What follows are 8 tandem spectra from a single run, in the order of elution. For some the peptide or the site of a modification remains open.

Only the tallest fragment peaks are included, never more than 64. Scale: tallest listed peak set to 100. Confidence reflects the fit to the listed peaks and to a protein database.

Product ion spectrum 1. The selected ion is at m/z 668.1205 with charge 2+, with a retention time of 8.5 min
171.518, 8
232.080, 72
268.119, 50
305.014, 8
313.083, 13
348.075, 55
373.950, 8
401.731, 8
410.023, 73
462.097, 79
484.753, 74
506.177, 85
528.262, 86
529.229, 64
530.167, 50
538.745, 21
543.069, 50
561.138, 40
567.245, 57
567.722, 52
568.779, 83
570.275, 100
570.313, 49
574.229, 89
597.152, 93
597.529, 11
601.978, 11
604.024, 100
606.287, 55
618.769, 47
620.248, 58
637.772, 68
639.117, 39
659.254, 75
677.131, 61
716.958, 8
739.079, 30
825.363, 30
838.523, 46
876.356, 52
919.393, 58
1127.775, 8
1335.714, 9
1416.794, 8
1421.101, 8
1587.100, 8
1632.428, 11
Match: no reliable match

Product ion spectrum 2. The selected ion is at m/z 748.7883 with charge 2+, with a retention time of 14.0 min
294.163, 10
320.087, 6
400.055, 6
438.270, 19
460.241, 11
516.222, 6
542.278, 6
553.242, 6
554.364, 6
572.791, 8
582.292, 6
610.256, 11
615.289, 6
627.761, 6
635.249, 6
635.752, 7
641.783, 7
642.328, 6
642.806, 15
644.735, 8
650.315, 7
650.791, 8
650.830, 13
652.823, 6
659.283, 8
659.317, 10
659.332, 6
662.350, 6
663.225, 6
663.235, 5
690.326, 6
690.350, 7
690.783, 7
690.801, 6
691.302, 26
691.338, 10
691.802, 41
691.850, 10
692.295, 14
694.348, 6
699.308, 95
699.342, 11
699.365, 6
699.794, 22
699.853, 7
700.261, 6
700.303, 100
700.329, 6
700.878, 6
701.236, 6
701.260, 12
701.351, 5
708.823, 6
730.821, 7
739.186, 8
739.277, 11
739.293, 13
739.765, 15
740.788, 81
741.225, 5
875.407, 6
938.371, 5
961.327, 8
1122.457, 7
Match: no confident match

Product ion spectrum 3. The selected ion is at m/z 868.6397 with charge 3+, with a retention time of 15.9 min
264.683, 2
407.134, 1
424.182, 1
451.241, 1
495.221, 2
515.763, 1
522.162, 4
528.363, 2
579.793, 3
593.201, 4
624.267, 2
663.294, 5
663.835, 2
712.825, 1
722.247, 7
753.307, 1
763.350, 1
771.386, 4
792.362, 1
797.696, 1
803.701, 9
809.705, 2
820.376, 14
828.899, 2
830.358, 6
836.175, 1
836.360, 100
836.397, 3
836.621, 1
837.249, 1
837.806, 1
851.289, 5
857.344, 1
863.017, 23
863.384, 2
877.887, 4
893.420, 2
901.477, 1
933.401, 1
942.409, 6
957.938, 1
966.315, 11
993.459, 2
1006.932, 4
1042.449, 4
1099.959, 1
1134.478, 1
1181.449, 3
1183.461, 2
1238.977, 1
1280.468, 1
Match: unidentified

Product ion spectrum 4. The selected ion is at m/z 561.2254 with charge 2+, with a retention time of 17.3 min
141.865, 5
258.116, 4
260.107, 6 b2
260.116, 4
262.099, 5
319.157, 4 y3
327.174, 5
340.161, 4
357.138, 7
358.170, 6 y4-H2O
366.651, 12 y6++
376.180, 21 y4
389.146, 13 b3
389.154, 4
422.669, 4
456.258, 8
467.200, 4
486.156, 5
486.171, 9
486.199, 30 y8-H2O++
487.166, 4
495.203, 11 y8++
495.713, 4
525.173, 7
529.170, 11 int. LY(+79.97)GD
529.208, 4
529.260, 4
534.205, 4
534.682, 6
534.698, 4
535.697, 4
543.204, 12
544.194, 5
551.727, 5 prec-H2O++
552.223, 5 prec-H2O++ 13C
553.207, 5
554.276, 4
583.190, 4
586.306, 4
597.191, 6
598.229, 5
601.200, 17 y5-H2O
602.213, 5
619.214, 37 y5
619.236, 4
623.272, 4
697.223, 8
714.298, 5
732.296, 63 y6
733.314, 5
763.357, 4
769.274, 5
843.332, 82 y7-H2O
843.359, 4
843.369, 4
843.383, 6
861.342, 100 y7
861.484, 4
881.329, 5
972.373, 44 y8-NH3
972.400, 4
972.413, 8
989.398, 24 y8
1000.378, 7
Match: MQELY(+79.97)GDGK at M+1 (probable)
PTMs: phosphorylation on Y5

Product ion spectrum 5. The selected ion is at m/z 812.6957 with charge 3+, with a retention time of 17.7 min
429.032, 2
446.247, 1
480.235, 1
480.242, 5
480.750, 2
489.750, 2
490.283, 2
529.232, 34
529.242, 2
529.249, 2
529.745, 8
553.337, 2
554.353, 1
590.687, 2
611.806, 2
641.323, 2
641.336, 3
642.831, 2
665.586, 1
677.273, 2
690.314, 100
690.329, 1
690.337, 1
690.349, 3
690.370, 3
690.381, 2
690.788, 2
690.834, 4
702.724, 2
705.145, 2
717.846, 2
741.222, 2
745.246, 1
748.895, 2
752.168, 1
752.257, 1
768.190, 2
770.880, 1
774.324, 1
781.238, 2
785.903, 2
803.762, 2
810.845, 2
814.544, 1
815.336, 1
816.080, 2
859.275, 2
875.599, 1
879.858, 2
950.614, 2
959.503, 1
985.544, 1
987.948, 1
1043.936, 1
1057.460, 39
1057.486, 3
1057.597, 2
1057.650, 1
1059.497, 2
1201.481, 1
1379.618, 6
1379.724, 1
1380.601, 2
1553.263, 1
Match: no confident match

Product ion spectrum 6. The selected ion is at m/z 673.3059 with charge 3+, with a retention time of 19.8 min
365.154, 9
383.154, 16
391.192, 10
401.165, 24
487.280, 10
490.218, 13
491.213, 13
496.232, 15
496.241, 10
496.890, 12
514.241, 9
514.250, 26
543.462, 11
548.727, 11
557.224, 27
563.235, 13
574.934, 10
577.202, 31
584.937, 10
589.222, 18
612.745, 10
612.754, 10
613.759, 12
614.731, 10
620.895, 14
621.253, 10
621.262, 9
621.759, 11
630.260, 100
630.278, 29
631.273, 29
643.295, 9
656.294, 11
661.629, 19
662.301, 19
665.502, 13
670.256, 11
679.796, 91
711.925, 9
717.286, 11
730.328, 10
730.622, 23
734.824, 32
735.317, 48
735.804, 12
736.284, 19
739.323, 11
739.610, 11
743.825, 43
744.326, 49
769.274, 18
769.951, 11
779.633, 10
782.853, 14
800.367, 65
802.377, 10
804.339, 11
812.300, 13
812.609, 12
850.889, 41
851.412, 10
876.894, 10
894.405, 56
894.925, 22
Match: no confident match

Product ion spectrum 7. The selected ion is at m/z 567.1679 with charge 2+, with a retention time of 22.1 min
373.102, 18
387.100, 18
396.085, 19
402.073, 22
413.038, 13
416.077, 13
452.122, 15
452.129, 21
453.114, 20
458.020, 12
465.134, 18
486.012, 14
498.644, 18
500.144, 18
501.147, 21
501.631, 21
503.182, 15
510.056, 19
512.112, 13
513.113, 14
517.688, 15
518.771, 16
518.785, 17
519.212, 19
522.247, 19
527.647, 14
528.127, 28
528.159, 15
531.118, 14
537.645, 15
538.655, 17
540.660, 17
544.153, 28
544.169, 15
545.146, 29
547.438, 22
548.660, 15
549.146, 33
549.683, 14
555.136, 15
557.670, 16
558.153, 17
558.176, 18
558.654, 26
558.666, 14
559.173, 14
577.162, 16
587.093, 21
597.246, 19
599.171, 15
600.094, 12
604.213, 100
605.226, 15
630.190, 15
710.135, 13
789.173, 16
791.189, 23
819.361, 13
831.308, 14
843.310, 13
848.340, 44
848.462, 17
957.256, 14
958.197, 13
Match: no confident match

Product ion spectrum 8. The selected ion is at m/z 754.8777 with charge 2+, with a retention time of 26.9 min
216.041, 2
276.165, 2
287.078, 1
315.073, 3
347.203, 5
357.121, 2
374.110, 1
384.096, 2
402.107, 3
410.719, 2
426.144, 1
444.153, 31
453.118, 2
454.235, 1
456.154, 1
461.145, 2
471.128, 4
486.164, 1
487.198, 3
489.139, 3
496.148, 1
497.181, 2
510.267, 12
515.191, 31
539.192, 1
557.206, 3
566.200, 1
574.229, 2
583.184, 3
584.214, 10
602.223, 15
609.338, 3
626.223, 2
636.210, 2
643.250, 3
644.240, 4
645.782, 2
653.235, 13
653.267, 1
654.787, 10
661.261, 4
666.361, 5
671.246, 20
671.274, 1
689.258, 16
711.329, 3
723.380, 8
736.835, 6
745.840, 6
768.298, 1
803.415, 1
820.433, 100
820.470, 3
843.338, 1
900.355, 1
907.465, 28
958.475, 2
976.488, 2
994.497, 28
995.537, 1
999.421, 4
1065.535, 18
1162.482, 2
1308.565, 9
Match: unknown

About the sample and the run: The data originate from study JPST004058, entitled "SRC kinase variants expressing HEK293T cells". The sample was prepared from Homo sapiens. HEK293T cells expressing GFP-fused SRC kinase domain variants were compared with GFP-only control cells. Phosphopeptides were enriched and analysed by phosphoproteomics to study the effects of the variants. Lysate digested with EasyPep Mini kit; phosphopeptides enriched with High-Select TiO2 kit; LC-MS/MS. The sample: strain: HEK293T; material: cell lysate; extract: TiO2 phosphopeptide enrichment. Digest: trypsin.